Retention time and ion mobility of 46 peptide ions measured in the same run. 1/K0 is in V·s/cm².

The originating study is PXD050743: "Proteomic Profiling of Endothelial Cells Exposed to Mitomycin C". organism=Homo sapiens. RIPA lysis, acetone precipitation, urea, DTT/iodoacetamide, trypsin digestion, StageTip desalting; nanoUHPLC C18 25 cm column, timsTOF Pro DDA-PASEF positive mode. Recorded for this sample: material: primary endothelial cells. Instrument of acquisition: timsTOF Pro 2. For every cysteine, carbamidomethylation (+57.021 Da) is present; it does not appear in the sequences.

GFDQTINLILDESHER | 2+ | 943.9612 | 52.1 min | 1.202
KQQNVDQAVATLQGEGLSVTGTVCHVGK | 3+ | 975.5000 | 40.7 min | 1.163
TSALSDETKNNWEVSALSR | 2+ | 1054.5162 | 30.2 min | 1.181
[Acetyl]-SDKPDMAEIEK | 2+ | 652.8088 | 17.0 min | 0.990
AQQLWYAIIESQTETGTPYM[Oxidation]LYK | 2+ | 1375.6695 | 58.6 min | 1.373
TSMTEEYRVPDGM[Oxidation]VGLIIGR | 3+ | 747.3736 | 42.6 min | 0.913
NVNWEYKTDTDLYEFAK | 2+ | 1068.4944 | 40.1 min | 1.279
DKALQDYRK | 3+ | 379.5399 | 6.8 min | 0.702
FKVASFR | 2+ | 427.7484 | 17.2 min | 0.791
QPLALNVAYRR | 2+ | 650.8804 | 23.7 min | 0.991
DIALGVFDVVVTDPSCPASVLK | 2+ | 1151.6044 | 61.6 min | 1.297
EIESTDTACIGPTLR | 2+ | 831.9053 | 26.4 min | 1.058
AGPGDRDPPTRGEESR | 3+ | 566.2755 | 6.2 min | 0.803
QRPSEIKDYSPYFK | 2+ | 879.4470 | 20.9 min | 1.100
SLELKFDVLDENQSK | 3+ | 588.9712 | 43.4 min | 0.800
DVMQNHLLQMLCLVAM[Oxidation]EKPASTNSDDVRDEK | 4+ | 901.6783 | 57.0 min | 1.081
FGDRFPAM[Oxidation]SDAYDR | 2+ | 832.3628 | 19.1 min | 1.076
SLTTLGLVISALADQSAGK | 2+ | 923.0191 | 62.0 min | 1.210
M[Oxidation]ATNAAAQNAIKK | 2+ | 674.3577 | 7.2 min | 1.014
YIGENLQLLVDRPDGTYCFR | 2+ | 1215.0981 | 50.7 min | 1.302
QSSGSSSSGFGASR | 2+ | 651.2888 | 7.4 min | 0.936
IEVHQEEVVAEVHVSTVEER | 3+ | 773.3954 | 27.6 min | 1.030
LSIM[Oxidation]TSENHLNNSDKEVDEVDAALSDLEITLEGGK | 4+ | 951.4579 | 60.8 min | 1.116
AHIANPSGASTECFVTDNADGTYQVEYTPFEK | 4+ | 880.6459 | 40.8 min | 1.075
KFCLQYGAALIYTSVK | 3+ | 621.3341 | 49.1 min | 0.908
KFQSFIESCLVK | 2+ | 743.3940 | 35.5 min | 1.047
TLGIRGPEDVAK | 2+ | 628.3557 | 18.5 min | 0.992
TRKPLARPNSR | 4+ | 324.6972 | 5.3 min | 0.695
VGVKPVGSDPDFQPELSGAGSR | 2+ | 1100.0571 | 28.6 min | 1.221
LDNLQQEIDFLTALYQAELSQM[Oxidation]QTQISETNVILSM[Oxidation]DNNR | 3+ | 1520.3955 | 63.6 min | 1.269
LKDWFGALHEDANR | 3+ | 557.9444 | 30.6 min | 0.839
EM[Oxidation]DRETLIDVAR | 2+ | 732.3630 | 21.1 min | 1.011
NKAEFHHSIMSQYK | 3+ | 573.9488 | 10.4 min | 0.872
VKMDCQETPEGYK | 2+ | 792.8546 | 10.8 min | 1.051
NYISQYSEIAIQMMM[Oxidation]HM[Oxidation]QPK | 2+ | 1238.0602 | 52.4 min | 1.463
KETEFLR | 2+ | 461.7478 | 11.3 min | 0.818
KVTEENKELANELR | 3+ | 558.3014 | 12.9 min | 0.855
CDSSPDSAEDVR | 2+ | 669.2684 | 8.0 min | 0.949
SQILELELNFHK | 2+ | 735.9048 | 43.6 min | 1.042
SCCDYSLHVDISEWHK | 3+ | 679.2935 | 33.3 min | 0.928
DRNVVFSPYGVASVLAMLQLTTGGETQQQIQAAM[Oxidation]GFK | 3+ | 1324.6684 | 63.6 min | 1.165
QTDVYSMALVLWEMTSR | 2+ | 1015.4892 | 63.2 min | 1.194
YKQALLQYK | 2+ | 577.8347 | 16.0 min | 0.933
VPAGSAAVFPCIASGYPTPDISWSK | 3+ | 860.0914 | 55.4 min | 1.024
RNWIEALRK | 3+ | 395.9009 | 21.0 min | 0.719
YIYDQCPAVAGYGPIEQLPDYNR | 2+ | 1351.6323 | 47.2 min | 1.340